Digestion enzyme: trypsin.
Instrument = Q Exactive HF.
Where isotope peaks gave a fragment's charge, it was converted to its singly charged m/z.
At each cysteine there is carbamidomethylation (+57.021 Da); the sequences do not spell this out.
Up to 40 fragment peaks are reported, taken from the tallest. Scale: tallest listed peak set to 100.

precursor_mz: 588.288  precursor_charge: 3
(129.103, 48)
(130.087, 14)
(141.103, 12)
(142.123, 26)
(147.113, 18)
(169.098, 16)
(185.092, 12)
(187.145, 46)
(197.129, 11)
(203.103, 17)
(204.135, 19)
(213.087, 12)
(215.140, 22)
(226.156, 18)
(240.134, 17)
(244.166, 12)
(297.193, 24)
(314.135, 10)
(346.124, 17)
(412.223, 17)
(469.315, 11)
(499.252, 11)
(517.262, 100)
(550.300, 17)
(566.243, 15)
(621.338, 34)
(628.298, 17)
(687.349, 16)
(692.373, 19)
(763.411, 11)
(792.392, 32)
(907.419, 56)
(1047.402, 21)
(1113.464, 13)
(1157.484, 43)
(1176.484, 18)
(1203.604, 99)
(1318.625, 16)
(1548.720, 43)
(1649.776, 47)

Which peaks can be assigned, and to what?
mz,ion
129.10,y1-18
130.09,y1-17
141.10,int(PA-28)
147.11,y1
169.10,int(PA)
185.09,int(DP-28)
187.15,a2
197.13,b2-18
203.10,int(TT)
204.14,y2
213.09,int(DP)
215.14,b2
297.19,int(PAK)
314.14,int(PDT)
346.12,int(TED)
412.22,int(DPAK)
499.25,y5-18
517.26,y5
628.30,y6-17
687.35,int(PAKN[Deamidated]FQ)
792.39,y7
907.42,y8
1203.60,y11
1318.63,y12
1548.72,y14
1649.78,y15

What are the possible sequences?
#1 ITTEDPAKN[Deamidated]FQPDTGK [near certain]

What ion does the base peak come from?
The signal at m/z 517.262 is annotated y5: the last 5 residues (PDTGK), charge 1+.

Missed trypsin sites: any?
Yes, 1; the enzyme did not cut after K8.

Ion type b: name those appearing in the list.
b2.

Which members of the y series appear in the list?
y1, y2, y5, y7, y8, y11, y12, y14 and y15.